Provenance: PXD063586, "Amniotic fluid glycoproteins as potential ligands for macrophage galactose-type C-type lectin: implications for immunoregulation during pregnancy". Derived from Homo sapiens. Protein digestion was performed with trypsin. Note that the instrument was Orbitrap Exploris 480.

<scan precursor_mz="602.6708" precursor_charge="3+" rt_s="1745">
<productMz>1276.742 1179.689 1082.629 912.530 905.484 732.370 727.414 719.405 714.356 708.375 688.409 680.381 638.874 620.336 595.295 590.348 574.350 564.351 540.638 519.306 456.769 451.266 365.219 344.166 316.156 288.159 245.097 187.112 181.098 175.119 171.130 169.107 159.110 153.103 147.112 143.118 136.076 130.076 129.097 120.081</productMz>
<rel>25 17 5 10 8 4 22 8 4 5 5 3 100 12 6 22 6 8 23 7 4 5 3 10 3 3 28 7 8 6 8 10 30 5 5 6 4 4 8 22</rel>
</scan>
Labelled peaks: 175.119 (y1), 451.266 (y3), 564.351 (y4), 727.414 (y5), 912.530 (y6), 456.769 (y6^2), 1082.629 (y8), 1179.689 (y9), 590.348 (y9^2), 1276.742 (y10), 638.874 (y10^2), 688.409 (y11^2), 540.638 (y13^3), 159.110 (a2), 245.097 (int(PM[Oxidation])), 344.166 (int(VPM[Oxidation])), 365.219 (int(PPGI)), 595.295 (int(PM[Oxidation]VPPG)), 136.076 (immonium Y)
Peptide matches:
  SVPM[Oxidation]VPPGIK[Carbamidomethyl]YLYLR (90%)
Mass error: -0.2 ppm
Share of listed intensity explained: 69%
Cleavages seen: 10 of 14
Residues whose order the peaks leave open: S1-V2, P3-M4, G8-I9, Y13-L14